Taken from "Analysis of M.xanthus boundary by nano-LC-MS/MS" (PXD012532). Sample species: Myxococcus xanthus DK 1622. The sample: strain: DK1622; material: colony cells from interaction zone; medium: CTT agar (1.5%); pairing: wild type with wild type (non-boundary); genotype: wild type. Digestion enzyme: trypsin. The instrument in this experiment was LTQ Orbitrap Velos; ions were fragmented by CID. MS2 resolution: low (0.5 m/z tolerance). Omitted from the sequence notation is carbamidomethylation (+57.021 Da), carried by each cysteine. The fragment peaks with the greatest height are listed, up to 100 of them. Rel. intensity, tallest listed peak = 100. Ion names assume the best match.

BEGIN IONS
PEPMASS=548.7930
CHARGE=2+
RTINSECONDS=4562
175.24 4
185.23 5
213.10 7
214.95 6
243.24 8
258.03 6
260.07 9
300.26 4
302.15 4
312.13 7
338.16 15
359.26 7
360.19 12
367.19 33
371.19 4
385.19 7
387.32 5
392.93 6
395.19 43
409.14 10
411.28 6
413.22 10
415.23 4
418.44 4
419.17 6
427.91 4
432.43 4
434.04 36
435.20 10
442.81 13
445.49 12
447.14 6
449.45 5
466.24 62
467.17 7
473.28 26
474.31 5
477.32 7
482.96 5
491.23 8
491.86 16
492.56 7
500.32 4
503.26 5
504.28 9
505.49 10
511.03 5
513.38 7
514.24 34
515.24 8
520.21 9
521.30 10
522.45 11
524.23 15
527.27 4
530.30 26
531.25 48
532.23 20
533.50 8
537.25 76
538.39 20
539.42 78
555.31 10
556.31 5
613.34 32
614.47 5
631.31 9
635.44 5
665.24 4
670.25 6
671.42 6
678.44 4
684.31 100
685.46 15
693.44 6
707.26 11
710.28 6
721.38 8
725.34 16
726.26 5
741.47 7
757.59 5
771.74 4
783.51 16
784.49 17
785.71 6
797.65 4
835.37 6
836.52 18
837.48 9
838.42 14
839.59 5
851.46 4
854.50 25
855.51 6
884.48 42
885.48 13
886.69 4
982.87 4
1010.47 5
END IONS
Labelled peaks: y1 +R 175.24, y2 +Y 338.16, y3 +A 409.14, y4 +G 466.24, y5 +A 537.25, y6 +F 684.31, y8 +GL 854.50, b2 +EL 243.24, b3 +G 300.26, b4 +L 413.22, b6 +FA 631.31, y5-NH3 520.21, b4-H2O 395.19, b6-H2O 613.34, b7-H2O 670.25, a4 385.19, precursor-H2O²⁺ 539.42, y4 13C 467.17, y5 13C 538.39, b6-H2O 13C 614.47, y6 13C 685.46, y8 13C 855.51
Putative peptide: ELGLFAGAYR
Estimated confidence: high, 99%
Mods: none
Theoretical neutral mass: 1095.5713 Da
Precursor error: +0.1 ppm
Intensity explained: 41%
Bonds covered: 8 of 9
Protein: TonB dependent receptor (MXAN_5023, Q1D2E5)
Position in protein: 566-575
Residues the ladder does not order: E1-L2